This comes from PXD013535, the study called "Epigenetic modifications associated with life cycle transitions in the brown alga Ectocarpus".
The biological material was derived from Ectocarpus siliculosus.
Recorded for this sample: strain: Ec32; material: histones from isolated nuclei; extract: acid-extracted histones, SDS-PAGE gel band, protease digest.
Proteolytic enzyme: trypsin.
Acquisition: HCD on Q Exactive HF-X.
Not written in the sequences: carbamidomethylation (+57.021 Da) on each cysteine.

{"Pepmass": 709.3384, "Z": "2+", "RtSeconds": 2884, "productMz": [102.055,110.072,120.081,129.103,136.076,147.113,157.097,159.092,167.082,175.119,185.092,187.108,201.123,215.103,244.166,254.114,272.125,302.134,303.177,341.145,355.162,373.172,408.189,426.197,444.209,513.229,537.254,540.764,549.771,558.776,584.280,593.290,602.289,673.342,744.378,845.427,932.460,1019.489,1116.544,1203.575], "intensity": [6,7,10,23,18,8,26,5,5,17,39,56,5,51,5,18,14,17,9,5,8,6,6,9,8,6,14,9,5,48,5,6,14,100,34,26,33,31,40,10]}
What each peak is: {"157.097": "int(SP-CO)", "159.092": "immonium W", "167.082": "int(SP-H2O)", "175.119": "y1", "185.092": "int(SP)", "187.108": "a2", "215.103": "b2", "254.114": "int(SPS-H2O)", "272.125": "int(SPS)", "302.134": "b3", "303.177": "y3", "373.172": "int(PSST)", "444.209": "int(PSSTA)", "549.771": "y11-H2O(2+)", "558.776": "y11(2+)", "593.290": "y12-H2O(2+)", "602.289": "y12(2+)", "673.342": "y6", "744.378": "y7", "845.427": "y8", "932.460": "y9", "1019.489": "y10", "1116.544": "y11", "1203.575": "y12"}
Likeliest peptide: DVSPSSTAPSWGAR (99%)
Modifications: none | Cleavages seen: 9 of 13 | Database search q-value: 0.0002 | Protein match: Uncharacterized protein (Esi_0071_0036, D7G625) | Location: 673-686 | Observed mass: 1416.662 Da | Residues the ladder does not order: D1-V2, P9-W11, G12-A13